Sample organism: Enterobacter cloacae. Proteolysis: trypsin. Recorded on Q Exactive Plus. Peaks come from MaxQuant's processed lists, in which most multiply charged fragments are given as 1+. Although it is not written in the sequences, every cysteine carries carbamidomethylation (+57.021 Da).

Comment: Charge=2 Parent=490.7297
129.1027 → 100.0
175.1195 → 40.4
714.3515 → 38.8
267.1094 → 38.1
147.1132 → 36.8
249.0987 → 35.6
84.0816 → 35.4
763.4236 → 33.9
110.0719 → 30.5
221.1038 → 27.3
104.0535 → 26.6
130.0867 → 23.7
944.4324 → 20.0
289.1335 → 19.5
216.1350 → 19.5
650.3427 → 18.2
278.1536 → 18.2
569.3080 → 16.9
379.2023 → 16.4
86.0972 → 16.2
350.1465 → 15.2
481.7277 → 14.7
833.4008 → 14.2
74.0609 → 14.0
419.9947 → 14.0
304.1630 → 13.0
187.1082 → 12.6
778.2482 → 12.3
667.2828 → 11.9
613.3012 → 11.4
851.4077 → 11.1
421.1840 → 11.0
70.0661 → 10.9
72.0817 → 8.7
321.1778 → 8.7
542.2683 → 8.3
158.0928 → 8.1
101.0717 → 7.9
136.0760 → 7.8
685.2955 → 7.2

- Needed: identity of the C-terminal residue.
  K, that is, lysine.

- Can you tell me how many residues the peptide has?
  Length: 8 residues.

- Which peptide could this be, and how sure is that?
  {"EHTAYTMK": 0.99}

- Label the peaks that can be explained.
  imm(T) 74.06, imm(K-NH3) 84.08, imm(M) 104.05, imm(H) 110.07, y1-H2O 129.10, y1-NH3 130.09, imm(Y) 136.08, y1 147.11, b2-H2O 249.10, b2 267.11, y2 278.15, b3-H2O 350.15, y3 379.20, b4-H2O 421.18, precursor-H2O 2+ 481.73, y4 542.27, y5 613.30, b6-H2O 685.30, y6 714.35, y7-H2O 833.40, y7 851.41